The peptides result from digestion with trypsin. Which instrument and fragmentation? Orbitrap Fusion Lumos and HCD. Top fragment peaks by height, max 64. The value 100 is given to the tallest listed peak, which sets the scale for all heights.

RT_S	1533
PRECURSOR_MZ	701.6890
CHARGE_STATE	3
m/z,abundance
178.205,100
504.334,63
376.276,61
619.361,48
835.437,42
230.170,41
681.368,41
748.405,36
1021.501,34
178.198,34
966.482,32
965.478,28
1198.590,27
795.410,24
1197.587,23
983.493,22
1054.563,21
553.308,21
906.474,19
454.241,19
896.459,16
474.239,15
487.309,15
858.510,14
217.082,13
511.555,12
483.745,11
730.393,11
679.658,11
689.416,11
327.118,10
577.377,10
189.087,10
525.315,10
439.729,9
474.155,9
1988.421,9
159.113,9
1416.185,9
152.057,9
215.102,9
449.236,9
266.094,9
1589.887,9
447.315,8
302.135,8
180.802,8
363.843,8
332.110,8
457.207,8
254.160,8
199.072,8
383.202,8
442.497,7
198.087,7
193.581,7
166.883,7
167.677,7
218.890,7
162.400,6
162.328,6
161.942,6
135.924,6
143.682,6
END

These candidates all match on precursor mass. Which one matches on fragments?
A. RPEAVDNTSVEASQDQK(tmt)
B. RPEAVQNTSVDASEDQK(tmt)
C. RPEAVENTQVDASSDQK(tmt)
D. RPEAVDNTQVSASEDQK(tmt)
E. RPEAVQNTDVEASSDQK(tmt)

The answer is B.

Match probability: 0.99
Annotated peaks:
189.087  int(TS)
199.072  int(SE-H2O)
215.102  int(VD)
217.082  int(SE)
230.170  tag ion
254.160  b2
302.135  int(SVD)
332.110  int(SED)
376.276  y1
383.202  b3
439.729  b8-H2O(2+)
454.241  b4
487.309  y2-NH3
504.334  y2
525.315  a5
553.308  b5
619.361  y3
681.368  b6
730.393  y4-H2O
748.405  y4
795.410  b7
835.437  y5
896.459  b8
906.474  y6
965.478  b9-H2O
966.482  b9-H2O+i
983.493  b9
1021.501  y7
1197.587  b11
1198.590  b11+i